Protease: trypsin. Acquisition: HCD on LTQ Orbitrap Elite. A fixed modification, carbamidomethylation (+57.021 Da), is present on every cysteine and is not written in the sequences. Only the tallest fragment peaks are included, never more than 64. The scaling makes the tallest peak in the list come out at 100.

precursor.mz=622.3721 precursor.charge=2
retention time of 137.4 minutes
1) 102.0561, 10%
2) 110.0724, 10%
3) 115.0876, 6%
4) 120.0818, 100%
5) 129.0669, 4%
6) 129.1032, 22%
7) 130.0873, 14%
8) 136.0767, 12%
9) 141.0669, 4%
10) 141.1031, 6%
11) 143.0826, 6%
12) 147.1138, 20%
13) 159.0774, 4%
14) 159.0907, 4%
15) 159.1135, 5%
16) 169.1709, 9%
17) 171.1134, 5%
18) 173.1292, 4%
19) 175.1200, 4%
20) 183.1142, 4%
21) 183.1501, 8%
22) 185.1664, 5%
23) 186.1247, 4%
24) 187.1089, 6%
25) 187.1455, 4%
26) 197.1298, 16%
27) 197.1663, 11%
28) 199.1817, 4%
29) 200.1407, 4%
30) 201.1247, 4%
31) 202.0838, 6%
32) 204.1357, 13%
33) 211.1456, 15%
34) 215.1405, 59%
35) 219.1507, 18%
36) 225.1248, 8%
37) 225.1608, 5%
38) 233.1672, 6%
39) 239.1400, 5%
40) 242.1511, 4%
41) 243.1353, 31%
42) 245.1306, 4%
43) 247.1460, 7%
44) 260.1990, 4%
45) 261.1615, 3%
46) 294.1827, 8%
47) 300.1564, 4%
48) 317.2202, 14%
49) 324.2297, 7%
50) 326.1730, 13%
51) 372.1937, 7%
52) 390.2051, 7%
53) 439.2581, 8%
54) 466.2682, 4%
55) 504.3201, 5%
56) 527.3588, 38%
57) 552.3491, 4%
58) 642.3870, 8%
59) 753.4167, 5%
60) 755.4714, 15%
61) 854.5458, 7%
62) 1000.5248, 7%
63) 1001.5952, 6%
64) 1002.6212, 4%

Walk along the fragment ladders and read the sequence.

Charge 2+ and m/z 622.3721 put the neutral mass of the precursor at 1242.730 Da.

y-ion series, C-terminus onward, starting at 19.018 (water plus a proton):
y1 147.1138: +128.0960 = K
y2 204.1357: +57.0219 = G
y3 317.2202: +113.0845 = L/I
y5 527.3588: +210.1386 = a gap that fits L/I + P (order open)
y6 642.3870: +115.0282 = D
y7 755.4714: +113.0844 = L/I
y8 854.5458: +99.0744 = V
Beyond the last y ion, up to the whole peptide (MH+): 389.19 = a gap (residues unknown)

b series, read from the N-terminus, starting from a proton (1.007):
b2 243.1353: +242.1280 = a gap that fits E + L/I, or K + N (order open)
b3 390.2051: +147.0698 = F

These singly charged ions give only part of the sequence: {242.1280}FVLD{210.1386}LGK. Leu and Ile weigh the same, so both are written L.

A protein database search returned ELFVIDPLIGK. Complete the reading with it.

Gap 242.1280 -> EL (242.127)
Gap 210.1386 -> PL (210.137)
Its calculated mass is 1242.722 Da, and the precursor gives 1242.730.

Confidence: 99%
Explained peaks: 147.1138 [y1], 204.1357 [y2], 317.2202 [y3], 527.3588 [y5], 642.3870 [y6], 755.4714 [y7], 854.5458 [y8], 243.1353 [b2], 390.2051 [b3], 129.1032 [y1-H2O], 130.0873 [y1-NH3], 186.1247 [y2-H2O], 187.1089 [y2-NH3], 225.1248 [b2-H2O], 372.1937 [b3-H2O], 102.0561 [a1], 215.1405 [a2], 171.1134 [internal-IG], 183.1501 [internal-PL-CO], 211.1456 [internal-PL], 219.1507 [internal-FV-CO], 233.1672 [internal-LF-CO], 247.1460 [internal-FV], 261.1615 [internal-LF], 324.2297 [internal-PLI], 326.1730 [internal-IDP], 439.2581 [internal-IDPL], 120.0818 [imm F]